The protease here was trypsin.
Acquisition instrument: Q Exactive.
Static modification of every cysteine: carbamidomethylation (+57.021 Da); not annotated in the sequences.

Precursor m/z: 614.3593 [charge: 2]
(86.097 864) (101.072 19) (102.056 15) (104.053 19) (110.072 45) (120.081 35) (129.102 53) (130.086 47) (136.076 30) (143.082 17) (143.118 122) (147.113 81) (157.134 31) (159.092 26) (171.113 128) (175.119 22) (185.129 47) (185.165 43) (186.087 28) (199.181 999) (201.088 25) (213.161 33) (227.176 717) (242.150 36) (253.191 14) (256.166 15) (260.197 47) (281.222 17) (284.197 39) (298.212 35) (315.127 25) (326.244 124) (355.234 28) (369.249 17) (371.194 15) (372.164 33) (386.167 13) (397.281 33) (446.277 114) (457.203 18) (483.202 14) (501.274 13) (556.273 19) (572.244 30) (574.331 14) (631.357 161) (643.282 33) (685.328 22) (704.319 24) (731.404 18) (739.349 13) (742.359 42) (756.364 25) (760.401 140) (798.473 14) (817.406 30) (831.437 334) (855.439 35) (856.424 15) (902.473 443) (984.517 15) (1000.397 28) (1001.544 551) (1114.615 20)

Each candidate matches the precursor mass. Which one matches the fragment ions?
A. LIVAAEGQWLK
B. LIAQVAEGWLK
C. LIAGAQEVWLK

Which one? A, LIVAAEGQWLK.

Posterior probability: 99%
Labelled peaks: 86.097 [immonium L/I], 101.072 [immonium Q], 102.056 [immonium E], 129.102 [y1-H2O], 130.086 [y1-NH3], 143.082 [internal AA], 143.118 [internal VA-CO], 147.113 [y1], 159.092 [immonium W], 171.113 [internal VA], 185.165 [internal IV-CO], 186.087 [internal GQ], 199.181 [a2], 201.088 [internal AE], 213.161 [internal IV], 227.176 [b2], 242.150 [internal VAA], 260.197 [y2], 284.197 [internal IVA], 315.127 [internal EGQ], 326.244 [b3], 355.234 [internal IVAA], 371.194 [internal VAAE], 372.164 [internal GQW], 386.167 [internal AEGQ], 397.281 [b4], 446.277 [y3], 501.274 [y9++], 574.331 [y4], 631.357 [y5], 760.401 [y6], 831.437 [y7], 902.473 [y8], 984.517 [y9-NH3], 1001.544 [y9]
Looks chimeric with: IALILGEDEVR (2+), giving 175.119 [y1], 185.129 [b2], 298.212 [b3], 704.319 [y6], 817.406 [y7], 1114.615 [y10]